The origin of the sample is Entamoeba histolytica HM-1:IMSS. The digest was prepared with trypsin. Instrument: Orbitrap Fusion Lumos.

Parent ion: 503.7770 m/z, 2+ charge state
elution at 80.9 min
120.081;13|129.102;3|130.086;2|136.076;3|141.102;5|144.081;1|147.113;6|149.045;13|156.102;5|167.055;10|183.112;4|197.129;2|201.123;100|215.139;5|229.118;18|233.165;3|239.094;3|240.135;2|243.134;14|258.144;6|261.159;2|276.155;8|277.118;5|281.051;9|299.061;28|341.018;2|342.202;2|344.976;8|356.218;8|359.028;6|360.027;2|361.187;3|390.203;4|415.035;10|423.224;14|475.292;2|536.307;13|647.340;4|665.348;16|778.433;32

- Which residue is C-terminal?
  Lysine (K).

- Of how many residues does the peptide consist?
  8 residues in total.

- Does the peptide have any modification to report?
  No modifications to list.

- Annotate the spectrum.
  y1 +K = 147.113, y2 +E = 276.155, y3 +F = 423.224, y4 +L = 536.307, y5 +E = 665.348, y6 +L = 778.433, b2 +DI = 229.118, b3 +L = 342.202, y1-18 = 129.102, y1-17 = 130.086, y2-18 = 258.144, y5-18 = 647.340, a2 = 201.123, LE-28 internal = 215.139, LF-28 internal = 233.165, LE internal = 243.134, LF internal = 261.159, FE internal = 277.118, ILE internal = 356.218, ELF internal = 390.203, imm. F = 120.081

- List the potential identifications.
  DILELFEK (prob. 99%)

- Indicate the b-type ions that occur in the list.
  b2 and b3.

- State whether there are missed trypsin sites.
  None present.